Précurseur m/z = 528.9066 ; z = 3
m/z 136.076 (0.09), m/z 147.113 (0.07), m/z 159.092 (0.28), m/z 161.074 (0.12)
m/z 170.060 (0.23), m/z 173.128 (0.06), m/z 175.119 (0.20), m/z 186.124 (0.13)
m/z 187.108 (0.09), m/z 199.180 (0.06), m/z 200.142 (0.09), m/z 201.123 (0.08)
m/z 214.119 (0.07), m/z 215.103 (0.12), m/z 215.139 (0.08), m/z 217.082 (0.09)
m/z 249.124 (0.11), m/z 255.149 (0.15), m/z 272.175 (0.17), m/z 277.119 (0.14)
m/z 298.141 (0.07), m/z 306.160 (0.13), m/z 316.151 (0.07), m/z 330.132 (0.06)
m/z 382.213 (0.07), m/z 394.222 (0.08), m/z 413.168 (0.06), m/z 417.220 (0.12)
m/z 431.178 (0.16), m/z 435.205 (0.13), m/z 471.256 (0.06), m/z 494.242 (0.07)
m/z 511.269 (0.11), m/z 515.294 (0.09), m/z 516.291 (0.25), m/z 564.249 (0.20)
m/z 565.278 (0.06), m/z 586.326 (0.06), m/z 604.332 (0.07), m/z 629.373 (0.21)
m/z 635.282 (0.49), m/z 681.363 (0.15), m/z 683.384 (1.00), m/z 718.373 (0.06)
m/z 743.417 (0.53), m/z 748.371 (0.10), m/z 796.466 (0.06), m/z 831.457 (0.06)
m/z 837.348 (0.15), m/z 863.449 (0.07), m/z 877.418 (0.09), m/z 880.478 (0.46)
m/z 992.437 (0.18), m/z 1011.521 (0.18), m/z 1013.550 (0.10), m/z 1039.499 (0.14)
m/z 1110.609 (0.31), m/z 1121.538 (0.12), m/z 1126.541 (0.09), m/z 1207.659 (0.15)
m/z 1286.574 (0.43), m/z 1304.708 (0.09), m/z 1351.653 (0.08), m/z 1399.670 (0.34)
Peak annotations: y1 +R 175.119; y2 +M 306.160; y3 +E 435.205; y4 +E 564.249; y5 +A 635.282; y6 +I 748.371; y7 +E 877.418; y8 +D 992.437; b7 837.348; a2 161.074
Leading candidate: GMEFKDEIAEEMR (0.99)
PTMs: none
Precursor error: +1.3 ppm
Explained intensity: 18%
Bond coverage: 8 of 12
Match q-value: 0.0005
Protein match: Vps16 N-terminal domain-containing protein (g.23180, A0A1B6G3L0)
Observed mass: 1583.698 Da
Probably co-isolated: WLC[Carbamidomethyl]DMHNLVNQR, charge 3, m/z 529.25; its peaks: y3 417.220; y4 516.291; y5 629.373; y6 743.417; y7 880.478; y8 1011.521; y9 1126.541; y10 1286.574; y11 1399.670

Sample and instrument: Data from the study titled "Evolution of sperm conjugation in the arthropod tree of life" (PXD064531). Recorded for this sample: organism: Cuerna striata; material: spermatostyles (pooled from several males); extract: SDS-PAGE gel slice, in-gel tryptic digest; fraction: gel slice 2. Enzymatic digestion was performed using trypsin. The mass spectrometer was Orbitrap Fusion Lumos.